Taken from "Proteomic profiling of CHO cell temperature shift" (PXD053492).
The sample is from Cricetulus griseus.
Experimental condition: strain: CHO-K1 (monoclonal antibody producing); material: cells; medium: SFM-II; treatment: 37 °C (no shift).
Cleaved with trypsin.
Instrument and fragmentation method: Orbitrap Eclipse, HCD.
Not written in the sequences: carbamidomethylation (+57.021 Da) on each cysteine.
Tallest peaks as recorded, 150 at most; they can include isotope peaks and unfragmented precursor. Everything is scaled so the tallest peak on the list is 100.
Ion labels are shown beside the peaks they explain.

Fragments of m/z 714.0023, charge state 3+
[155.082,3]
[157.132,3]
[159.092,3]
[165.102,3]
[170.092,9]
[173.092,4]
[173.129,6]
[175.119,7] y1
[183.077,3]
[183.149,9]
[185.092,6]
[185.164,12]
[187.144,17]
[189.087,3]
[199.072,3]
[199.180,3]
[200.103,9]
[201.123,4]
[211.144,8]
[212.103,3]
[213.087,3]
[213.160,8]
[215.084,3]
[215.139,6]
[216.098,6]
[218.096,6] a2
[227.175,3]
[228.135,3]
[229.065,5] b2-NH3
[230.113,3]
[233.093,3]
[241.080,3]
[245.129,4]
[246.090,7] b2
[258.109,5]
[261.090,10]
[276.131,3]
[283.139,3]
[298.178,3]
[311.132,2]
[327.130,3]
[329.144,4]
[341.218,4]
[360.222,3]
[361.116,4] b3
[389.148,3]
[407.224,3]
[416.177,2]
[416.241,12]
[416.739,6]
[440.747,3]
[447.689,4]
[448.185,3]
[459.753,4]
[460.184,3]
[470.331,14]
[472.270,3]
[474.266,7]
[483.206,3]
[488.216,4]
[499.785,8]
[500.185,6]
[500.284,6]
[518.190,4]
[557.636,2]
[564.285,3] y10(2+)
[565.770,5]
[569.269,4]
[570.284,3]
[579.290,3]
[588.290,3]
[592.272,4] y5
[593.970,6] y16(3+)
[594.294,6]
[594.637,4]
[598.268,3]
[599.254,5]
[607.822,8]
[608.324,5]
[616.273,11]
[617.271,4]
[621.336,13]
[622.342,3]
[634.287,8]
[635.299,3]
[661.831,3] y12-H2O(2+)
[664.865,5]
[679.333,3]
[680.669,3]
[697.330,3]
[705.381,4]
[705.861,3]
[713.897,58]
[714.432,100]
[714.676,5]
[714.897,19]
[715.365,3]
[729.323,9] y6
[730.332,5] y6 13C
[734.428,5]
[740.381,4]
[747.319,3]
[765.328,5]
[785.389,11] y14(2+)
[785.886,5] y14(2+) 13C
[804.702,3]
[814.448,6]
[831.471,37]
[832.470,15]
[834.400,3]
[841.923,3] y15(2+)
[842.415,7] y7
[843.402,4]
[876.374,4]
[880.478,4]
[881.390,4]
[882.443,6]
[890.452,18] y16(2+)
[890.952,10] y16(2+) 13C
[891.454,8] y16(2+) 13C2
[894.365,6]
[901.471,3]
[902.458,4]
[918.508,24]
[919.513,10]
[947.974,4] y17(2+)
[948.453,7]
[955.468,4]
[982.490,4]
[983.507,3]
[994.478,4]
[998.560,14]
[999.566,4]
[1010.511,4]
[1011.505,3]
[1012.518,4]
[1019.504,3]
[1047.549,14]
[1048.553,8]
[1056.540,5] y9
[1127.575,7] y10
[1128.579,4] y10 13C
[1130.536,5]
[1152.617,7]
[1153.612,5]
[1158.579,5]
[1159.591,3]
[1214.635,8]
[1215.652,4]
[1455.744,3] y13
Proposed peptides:
1) NMDPLNDNVATLLHQSSDR (prob. 0.90)
Matched intensity: 14%; Cleavages seen: 11 of 18; Stretches of unproven order: N1-M2, D7-V9, T11-L12, Q15-D18
Likely interfering peptide: QSSMTVMEAQESPLFNNVK, charge 3, m/z 714.01; its peaks: b2 216.098, y3 360.222, y4 474.266, y5 621.336, b6 634.287, b7 765.328, y7 831.471, b8 894.365, y8 918.508, y9 1047.549